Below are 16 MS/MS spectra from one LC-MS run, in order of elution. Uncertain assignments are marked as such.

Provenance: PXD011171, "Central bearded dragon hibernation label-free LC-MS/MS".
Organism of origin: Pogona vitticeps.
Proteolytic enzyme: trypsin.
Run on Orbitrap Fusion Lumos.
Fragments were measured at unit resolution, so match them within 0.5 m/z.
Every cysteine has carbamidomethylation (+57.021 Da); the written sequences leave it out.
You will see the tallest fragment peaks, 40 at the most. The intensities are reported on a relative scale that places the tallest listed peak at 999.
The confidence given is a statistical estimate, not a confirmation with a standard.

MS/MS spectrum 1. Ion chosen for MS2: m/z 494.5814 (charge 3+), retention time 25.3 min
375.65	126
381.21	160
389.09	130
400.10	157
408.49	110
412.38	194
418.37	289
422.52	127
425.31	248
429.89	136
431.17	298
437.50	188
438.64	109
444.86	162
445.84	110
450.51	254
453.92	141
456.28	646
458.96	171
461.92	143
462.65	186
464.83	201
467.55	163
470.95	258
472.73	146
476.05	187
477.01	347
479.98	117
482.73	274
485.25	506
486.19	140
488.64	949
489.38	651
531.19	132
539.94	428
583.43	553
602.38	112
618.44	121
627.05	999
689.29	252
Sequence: DNSSTKVSTGRSSR, 90%
Chemical formula: C56H100N22O25
Error: -0.4 ppm
Matched intensity: 43%
Precursor neutral mass: 1480.722 Da
Order not shown by the fragments: T5-K6, S8-R14
Marked peaks:
y7²⁺	375.65
y8²⁺	425.31
y10²⁺	539.94
y11²⁺	583.43
y12²⁺	627.05
y13³⁺	456.28
y9²⁺ or b10²⁺	489.38
parent-H2O³⁺	488.64

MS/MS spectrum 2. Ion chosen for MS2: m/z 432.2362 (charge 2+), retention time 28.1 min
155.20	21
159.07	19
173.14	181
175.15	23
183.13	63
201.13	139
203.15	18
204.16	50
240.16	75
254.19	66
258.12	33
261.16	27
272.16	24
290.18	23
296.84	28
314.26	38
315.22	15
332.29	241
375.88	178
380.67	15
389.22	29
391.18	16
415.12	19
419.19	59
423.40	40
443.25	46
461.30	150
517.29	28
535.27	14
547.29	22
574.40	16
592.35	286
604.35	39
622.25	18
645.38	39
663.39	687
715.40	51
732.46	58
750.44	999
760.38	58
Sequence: LSAMEKGK, 99%
Chemical formula: C36H66N10O12S
Error: -0.5 ppm
Matched intensity: 84%
Precursor neutral mass: 862.458 Da
Order not shown by the fragments: G7-K8
Marked peaks:
y2	204.16
y3	332.29
y4	461.30
y5	592.35
y5²⁺	296.84
y6	663.39
y7	750.44
y7²⁺	375.88
b2	201.13
b3	272.16
y3-H2O	314.26
y4-H2O	443.25
y6-H2O	645.38
y7-H2O	732.46
b2-H2O	183.13
b3-H2O	254.19
a2	173.14
parent-H2O²⁺	423.40

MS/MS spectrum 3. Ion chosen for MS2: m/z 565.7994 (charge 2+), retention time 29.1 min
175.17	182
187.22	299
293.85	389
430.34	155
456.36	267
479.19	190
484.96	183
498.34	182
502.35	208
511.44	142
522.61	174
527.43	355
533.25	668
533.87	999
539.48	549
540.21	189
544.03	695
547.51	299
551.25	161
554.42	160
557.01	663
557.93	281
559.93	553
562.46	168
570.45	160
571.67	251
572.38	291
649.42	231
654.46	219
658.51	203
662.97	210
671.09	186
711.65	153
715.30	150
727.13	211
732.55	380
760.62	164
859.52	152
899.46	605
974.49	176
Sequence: TITNDRSAPR, 40%
Precursor neutral mass: 1129.584 Da
Marked peaks:
y1	175.17
y5²⁺	293.85
b8	859.52
a2	187.22
y4 or b4	430.34
parent-H2O²⁺	557.01

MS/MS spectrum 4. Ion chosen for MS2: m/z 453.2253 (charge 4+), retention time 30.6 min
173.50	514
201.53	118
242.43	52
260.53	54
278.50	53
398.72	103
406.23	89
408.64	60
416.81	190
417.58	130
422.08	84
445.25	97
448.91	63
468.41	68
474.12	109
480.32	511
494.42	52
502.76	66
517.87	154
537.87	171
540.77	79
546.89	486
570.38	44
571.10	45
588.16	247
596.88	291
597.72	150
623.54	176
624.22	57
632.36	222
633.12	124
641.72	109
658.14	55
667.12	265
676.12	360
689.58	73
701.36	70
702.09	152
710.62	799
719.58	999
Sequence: TASLSSATSGDGNRSRSR, 99%
Chemical formula: C68H120N28O30
Error: -0.2 ppm
Matched intensity: 60%
Precursor neutral mass: 1808.872 Da
Order not shown by the fragments: T1-A2, S3-L4, T8-R18
Marked peaks:
y11²⁺	596.88
y12²⁺	632.36
y12³⁺	422.08
y13²⁺	676.12
y14³⁺	480.32
b2	173.50
y11-H2O²⁺	588.16
y12-H2O²⁺	623.54
y13-H2O²⁺	667.12
y14-H2O²⁺	710.62
b3-H2O	242.43
b8 or y14²⁺	719.58

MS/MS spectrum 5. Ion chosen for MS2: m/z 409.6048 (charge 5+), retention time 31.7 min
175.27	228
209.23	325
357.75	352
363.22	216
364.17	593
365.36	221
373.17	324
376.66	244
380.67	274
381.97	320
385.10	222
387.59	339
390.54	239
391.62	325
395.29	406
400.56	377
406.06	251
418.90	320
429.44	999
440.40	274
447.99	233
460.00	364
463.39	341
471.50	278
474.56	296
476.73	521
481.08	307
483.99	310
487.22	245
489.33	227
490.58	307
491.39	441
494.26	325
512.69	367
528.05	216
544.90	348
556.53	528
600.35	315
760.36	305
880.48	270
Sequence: AHTVRHEEKVPCHVCGK, 98%
Chemical formula: C85H138N30O25S2
Error: -0.7 ppm
Matched intensity: 27%
Precursor neutral mass: 2042.988 Da
Order not shown by the fragments: A1-H2, T3-R5, H6-E8, V10-P11, C15-K17
Marked peaks:
y3	364.17
y4	463.39
y5	600.35
y6	760.36
y6²⁺	380.67
y12³⁺	494.26
b2	209.23
b8²⁺	481.08
b9²⁺	544.90
b13³⁺	528.05
parent-H2O⁵⁺	406.06

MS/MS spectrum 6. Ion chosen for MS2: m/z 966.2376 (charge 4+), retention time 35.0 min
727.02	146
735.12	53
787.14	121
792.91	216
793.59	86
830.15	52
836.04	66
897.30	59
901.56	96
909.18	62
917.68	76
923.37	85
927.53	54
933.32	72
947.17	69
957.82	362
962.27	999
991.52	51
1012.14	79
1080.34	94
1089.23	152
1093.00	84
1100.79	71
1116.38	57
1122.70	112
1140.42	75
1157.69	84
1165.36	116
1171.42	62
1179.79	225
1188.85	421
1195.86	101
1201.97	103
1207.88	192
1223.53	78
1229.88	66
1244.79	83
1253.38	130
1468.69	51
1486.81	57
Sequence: unidentified
Precursor neutral mass: 3860.921 Da

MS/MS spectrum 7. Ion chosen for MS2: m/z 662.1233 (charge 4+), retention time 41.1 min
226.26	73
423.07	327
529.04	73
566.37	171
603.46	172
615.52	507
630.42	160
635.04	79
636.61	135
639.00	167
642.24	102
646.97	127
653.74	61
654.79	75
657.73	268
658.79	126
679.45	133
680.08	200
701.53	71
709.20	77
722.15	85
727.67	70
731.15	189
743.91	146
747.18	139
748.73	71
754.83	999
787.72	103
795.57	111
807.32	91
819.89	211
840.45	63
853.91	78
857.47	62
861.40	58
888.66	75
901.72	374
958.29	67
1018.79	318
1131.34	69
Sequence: TSPVPKPSRPPTSVSAPDLKNVRSK, 99%
Chemical formula: C115H197N35O36
Error: -0.7 ppm
Matched intensity: 50%
Precursor neutral mass: 2644.464 Da
Order not shown by the fragments: T1-S2, P7-R9, P10-A16, P17-D18, N21-K25
Marked peaks:
y5	603.46
y7²⁺	423.07
y9²⁺	529.04
y16³⁺	566.37
y19²⁺	1018.79
y20³⁺	722.15
y21²⁺	1131.34
y21³⁺	754.83
y22³⁺	787.72
y23³⁺	819.89
b16²⁺	795.57
b18²⁺	901.72
b19²⁺	958.29
a7 or y19³⁺	679.45

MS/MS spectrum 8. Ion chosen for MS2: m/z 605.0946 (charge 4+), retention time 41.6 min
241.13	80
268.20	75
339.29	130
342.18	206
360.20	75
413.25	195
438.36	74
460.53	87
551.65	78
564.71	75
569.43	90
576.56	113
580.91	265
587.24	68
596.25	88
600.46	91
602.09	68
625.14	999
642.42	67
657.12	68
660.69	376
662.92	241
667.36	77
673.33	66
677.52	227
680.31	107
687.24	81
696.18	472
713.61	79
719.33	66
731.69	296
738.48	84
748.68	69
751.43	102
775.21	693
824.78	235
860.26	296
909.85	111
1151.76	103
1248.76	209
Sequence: no peptide assigned
Precursor neutral mass: 2416.349 Da

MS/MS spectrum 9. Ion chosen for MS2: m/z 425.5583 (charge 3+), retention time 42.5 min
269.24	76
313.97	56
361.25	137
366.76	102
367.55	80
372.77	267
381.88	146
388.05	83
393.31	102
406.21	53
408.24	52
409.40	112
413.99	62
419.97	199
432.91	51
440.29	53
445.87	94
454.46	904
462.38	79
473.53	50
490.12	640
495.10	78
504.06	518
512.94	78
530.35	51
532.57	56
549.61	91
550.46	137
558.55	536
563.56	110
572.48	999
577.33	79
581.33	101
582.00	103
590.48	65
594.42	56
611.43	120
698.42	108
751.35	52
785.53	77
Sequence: no reliable match
Precursor neutral mass: 1273.653 Da

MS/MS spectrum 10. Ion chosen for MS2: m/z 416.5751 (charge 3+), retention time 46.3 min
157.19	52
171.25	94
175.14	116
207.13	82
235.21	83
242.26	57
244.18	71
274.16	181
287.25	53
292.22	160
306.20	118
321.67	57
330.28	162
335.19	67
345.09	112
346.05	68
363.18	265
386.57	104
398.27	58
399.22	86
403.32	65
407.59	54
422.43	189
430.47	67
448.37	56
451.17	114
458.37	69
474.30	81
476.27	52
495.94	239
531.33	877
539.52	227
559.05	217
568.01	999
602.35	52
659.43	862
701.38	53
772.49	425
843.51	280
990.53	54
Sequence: unknown
Precursor neutral mass: 1246.703 Da

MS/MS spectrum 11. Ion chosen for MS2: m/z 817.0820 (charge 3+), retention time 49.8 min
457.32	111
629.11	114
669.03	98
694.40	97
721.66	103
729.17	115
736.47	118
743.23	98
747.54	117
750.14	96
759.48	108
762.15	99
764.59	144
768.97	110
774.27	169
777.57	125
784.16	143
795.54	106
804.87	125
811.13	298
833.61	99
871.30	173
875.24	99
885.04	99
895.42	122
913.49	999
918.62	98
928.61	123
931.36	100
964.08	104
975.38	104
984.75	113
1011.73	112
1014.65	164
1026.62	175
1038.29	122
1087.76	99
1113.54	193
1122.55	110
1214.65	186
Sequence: LRSATSASTCSLTSLPSQESLPR, 90%
Chemical formula: C100H173N31O38S
Error: -1.5 ppm
Matched intensity: 41%
Precursor neutral mass: 2448.224 Da
Order not shown by the fragments: L1-A4, T5-S11, P16-R23
Marked peaks:
y8	913.49
y8²⁺	457.32
y9	1026.62
y10	1113.54
y11	1214.65
y19²⁺	1011.73
b11	1122.55
b13²⁺	669.03
b15²⁺	768.97
parent-H2O³⁺	811.13

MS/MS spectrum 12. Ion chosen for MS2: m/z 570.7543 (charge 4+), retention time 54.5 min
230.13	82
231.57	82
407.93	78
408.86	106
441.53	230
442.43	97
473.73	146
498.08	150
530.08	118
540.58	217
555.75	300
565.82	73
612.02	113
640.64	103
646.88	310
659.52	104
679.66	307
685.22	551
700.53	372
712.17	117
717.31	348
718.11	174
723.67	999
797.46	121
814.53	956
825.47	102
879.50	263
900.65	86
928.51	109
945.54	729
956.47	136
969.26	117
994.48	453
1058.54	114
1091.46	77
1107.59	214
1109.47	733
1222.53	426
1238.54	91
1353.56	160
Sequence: IDDGYRLCNDLMNCVHER, 99%
Chemical formula: C92H146N30O32S3
Error: -0.0 ppm
Matched intensity: 40%
Precursor neutral mass: 2278.988 Da
Order not shown by the fragments: I1-D3, G4-N9, H16-R18
Marked peaks:
y3	441.53
y4	540.58
y5	700.53
y6	814.53
y6²⁺	407.93
y7	945.54
y8	1058.54
y8²⁺	530.08
y15²⁺	969.26
b9	1107.59
b10	1222.53
b10²⁺	612.02
y6-NH3	797.46
y7-NH3	928.51
b11-H2O²⁺	659.52

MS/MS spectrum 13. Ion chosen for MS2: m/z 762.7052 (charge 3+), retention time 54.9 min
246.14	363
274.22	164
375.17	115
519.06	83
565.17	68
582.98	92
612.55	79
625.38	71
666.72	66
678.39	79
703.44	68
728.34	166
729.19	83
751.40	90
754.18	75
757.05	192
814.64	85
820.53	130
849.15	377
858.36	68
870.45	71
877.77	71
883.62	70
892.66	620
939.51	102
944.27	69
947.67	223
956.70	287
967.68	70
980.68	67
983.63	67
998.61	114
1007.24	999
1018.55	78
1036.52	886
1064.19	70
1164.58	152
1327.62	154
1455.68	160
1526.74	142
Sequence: CLTQSGIAGAYKPFNLETCR, 99%
Chemical formula: C98H156N28O31S2
Error: +0.2 ppm
Matched intensity: 84%
Precursor neutral mass: 2285.094 Da
Order not shown by the fragments: C1-L2, G9-A10, F14-N15, E17-R20
Marked peaks:
y4	565.17
y5	678.39
y7	939.51
y8	1036.52
y8²⁺	519.06
y9	1164.58
y9²⁺	582.98
y10	1327.62
y12	1455.68
y12²⁺	728.34
y13	1526.74
y14²⁺	820.53
y15²⁺	849.15
y16²⁺	892.66
y17²⁺	956.70
y18²⁺	1007.24
b2	274.22
b3	375.17
y8-H2O	1018.55
y16-H2O²⁺	883.62
y17-H2O²⁺	947.67
b9-H2O	870.45
b18-H2O²⁺	967.68
a2	246.14
parent-H2O³⁺	757.05

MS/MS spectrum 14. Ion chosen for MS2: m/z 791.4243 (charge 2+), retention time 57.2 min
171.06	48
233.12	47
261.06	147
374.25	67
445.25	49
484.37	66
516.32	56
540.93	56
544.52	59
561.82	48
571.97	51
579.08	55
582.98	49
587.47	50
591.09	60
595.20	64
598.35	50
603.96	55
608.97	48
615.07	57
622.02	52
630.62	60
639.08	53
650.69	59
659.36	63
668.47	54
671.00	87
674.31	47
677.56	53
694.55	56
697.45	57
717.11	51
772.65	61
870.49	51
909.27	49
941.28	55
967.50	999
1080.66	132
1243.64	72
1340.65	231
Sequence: AVAPYLPYYQQLR, 98%
Chemical formula: C76H112N18O19
Error: -0.7 ppm
Matched intensity: 51%
Precursor neutral mass: 1580.834 Da
Order not shown by the fragments: A1-V2, Q10-R13
Marked peaks:
y4	544.52
y6	870.49
y7	967.50
y8	1080.66
y8²⁺	540.93
y9	1243.64
y10	1340.65
y10²⁺	671.00
b2	171.06
b7-H2O	694.55

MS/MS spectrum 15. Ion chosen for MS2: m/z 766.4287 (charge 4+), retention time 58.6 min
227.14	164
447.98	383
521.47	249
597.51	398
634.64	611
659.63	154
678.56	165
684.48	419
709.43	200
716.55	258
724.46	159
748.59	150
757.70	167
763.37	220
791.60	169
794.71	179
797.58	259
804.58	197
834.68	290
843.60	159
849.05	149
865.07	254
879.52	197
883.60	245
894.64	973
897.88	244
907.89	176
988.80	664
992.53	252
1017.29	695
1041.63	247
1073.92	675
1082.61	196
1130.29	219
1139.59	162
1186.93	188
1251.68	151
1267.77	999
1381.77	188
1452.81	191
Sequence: not identified
Precursor neutral mass: 3061.686 Da

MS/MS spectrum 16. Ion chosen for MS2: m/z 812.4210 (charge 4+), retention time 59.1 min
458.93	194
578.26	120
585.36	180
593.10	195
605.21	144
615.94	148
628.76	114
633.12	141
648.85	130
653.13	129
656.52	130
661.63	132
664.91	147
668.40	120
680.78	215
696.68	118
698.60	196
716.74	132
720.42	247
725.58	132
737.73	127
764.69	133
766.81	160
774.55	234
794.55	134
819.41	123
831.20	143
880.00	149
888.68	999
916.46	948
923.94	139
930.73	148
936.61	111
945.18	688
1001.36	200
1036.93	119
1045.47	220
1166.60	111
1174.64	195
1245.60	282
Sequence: FIARQKEVNENFAIDLIAEEPVSEVETR, 90%
Chemical formula: C143H228N38O48
Error: -0.6 ppm
Matched intensity: 55%
Precursor neutral mass: 3245.655 Da
Order not shown by the fragments: F1-A13, E24-R28
Marked peaks:
y5	633.12
y6	720.42
y7	819.41
y8	916.46
y8²⁺	458.93
y9	1045.47
y10	1174.64
y11	1245.60
b13²⁺	774.55
b14²⁺	831.20
b15²⁺	888.68
b16²⁺	945.18
b18²⁺	1036.93
b20²⁺	1166.60